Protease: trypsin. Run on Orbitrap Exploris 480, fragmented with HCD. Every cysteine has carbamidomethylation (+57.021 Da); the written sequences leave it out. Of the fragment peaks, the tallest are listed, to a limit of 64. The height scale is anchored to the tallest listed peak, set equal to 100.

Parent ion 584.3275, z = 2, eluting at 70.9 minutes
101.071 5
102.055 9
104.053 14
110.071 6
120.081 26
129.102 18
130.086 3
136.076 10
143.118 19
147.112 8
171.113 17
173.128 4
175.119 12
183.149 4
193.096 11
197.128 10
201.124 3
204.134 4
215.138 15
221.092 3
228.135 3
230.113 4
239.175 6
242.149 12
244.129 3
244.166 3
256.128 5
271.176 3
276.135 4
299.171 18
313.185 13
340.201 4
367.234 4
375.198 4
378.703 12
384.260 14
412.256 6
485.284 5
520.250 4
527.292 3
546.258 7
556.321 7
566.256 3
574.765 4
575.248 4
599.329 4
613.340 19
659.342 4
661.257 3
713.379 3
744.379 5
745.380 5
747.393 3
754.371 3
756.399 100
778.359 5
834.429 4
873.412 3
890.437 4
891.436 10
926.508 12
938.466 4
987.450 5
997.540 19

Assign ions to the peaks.
imm. E at 102.055, a2 at 143.118, b2 at 171.113, y1 at 175.119, int(VAG) at 228.135, b3 at 242.149, a4 at 271.176, b4 at 299.171, y3 at 375.198, y7^2 at 378.703, a5 at 384.260, b5 at 412.256, y5 at 546.258, y6 at 659.342, y7 at 756.399, y9 at 926.508, y10 at 997.540

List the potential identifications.
AVAGLPLGNAER (prob. 99%)

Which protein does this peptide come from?
N5-carboxyaminoimidazole ribonucleotide synthase (purK, Q1MBZ7, Rhizobium johnstonii), residues 291 to 302 (not unique: other genes encoding it, 2).

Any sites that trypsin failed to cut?
No.